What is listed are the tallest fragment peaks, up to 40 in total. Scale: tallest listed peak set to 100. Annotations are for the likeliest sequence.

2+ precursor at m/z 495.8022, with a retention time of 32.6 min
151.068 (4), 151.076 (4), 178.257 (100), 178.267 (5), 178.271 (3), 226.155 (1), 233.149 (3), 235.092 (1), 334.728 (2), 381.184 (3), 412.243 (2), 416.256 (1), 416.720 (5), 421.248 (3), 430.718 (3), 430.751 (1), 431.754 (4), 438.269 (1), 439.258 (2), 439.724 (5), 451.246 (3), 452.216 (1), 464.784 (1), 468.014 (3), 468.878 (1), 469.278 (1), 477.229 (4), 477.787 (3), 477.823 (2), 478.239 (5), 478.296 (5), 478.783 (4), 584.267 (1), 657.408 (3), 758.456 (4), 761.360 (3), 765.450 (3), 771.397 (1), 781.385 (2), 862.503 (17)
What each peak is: 233.15 [y2 +TL], 765.45 [y7], 862.50 [y8 +P], 431.75 [y8 2+], 226.16 [b2 +KP], 657.41 [b6], 758.46 [b7 +T], 421.25 [b8-H2O 2+]
Leading candidate: KPGKFVTTL
Conf.: 0.98
PTMs: none; Formula: C47H79N11O12; Precursor mass error: -1.1 ppm; Share of listed intensity explained: 17%; Bonds covered: 4 of 8; Neutral mass: 989.590 Da; Order taken from the database: G3-V6, T8-L9

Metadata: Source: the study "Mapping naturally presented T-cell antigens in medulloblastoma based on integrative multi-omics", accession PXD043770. Species sampled: Homo sapiens. Sample details: material: brain tumor tissue; clinical group: medulloblastoma; extract: HLA class I immunoprecipitation (W6/32). Digestion protocol: none (no protease). Instrument used: Orbitrap Fusion Lumos. Fragmentation used: CID.